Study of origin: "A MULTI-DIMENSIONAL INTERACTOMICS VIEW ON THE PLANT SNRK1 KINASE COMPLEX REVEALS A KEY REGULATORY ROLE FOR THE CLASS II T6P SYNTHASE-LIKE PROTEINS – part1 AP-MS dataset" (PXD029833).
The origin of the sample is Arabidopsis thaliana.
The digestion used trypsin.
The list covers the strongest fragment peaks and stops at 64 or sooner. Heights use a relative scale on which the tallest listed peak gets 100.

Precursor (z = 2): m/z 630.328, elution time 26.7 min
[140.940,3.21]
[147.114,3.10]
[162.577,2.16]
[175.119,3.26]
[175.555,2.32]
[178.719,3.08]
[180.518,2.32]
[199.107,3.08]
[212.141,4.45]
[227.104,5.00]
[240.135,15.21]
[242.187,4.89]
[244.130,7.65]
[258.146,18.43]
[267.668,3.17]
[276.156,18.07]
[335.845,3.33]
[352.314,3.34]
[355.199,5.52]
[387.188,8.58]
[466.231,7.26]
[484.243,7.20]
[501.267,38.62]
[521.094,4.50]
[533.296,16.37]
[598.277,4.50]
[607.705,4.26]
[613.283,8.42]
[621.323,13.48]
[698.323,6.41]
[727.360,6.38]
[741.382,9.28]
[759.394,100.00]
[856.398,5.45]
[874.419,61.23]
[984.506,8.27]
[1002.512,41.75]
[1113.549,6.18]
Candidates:
- GSIKDPEKEEK, probability 99%
PTMs: none; Chemical formula: C53H90N14O21; Calculated monoisotopic mass: 1258.6405 Da; Intensity explained: 88%; Bonds covered: 6 of 10; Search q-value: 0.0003; From protein: KH domain-containing protein At3g08620 (At3g08620, Q8GYR4); Precursor neutral mass: 1258.641 Da; Stretches of unproven order: G1-I3, P6-E7, K8-E9
What each peak is:
y1	147.11
internal-PE-CO	199.11
internal-PE	227.10
b3-H2O	240.14
internal-IK	242.19
internal-KD	244.13
b3	258.15
y2	276.16
internal-PEK	355.20
y3-H2O	387.19
b5-NH3	484.24
b5	501.27
y4	533.30
internal-PEKEE	613.28
precursor-H2O(2+)	621.32
b7	727.36
y6-H2O	741.38
y6	759.39
y7-H2O	856.40
y7	874.42
b9	984.51
y8	1002.51
b10	1113.55